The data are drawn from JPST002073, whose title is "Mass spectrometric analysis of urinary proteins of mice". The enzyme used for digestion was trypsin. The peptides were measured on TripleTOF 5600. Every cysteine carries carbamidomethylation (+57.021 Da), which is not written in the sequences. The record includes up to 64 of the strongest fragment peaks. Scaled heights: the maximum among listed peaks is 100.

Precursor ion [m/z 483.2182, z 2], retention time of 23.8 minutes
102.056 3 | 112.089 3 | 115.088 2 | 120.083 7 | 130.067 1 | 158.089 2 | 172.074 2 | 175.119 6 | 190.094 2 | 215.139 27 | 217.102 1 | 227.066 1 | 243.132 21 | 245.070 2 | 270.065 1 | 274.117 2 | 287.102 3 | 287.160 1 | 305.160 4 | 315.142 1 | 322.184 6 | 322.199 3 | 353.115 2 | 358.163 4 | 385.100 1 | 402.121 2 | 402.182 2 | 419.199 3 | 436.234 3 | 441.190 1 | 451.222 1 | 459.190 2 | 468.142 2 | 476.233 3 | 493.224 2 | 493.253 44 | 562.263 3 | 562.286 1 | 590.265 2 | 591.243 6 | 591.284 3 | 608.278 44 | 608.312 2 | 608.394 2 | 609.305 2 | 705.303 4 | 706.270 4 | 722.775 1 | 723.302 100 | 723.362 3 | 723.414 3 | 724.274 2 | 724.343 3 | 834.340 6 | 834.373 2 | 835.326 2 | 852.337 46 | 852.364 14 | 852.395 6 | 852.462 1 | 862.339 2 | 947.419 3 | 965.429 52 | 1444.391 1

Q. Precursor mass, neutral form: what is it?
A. 964.422 Da, calculated as (m/z − 1.00728) × 2.

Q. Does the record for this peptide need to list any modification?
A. Yes, it has oxidation on M7.

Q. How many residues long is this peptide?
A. 8 residues long.

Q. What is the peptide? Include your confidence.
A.
1. LESCGPM(+15.99)R, probability 0.85

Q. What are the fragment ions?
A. 102.056 = Imm-E | 175.119 = y1 | 215.139 = a2 | 243.132 = b2 | 402.182 = y3-NH3 | 419.199 = y3 | 476.233 = y4 | 706.270 = y6-NH3 | 723.302 = y6 | 852.337 = y7

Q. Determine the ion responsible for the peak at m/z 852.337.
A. The ion y7 gives the peak at m/z 852.337; it corresponds to the last 7 residues (ESCGPMR), charge 1+.

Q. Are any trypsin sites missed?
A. No missed sites.